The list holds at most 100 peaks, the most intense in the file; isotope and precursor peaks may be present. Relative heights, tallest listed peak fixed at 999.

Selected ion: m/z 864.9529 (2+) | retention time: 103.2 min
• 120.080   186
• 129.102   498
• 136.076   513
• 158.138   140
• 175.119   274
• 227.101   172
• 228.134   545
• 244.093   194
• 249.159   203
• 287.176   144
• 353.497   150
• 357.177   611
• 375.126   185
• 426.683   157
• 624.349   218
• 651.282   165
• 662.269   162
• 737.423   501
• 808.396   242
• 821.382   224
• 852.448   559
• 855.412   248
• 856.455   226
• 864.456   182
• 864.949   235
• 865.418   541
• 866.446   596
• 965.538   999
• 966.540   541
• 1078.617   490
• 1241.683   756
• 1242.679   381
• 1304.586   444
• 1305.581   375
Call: LNEMYILDLTYKGR, probability 99%
Mods: none; Formula: C78H125N19O23S; Precursor mass error: -0.2 ppm; Intensity explained: 62%; Bonds covered: 10 of 13; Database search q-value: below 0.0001; Source protein: Inner spore coat protein (BATR1942_18400, A0ABM5M311); Residues: 204-217; Species: Bacillus atrophaeus; Measured neutral mass: 1727.891 Da; Order taken from the database: T10-G13
Annotated peaks:
* 136.076 = imm(Y)
* 175.119 = y(1)
* 228.134 = b(2)
* 244.093 = NE internal
* 357.177 = b(3)
* 624.349 = y(5)
* 651.282 = b(5)
* 737.423 = y(6)
* 808.396 = y(13)²⁺
* 852.448 = y(7)
* 856.455 = precursor-NH3²⁺
* 864.949 = precursor²⁺
* 965.538 = y(8)
* 966.540 = y(8) isotope
* 1078.617 = y(9)
* 1241.683 = y(10)
* 1242.679 = y(10) isotope

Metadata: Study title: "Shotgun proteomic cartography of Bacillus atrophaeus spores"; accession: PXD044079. Species sampled: Bacillus atrophaeus ATCC 9372. Conditions of this sample: strain: ATCC 9372; material: spores; extract: SDS-PAGE single band, trypsin digest. The peptides come from proteins digested with trypsin. The mass spectrometer was Q Exactive HF.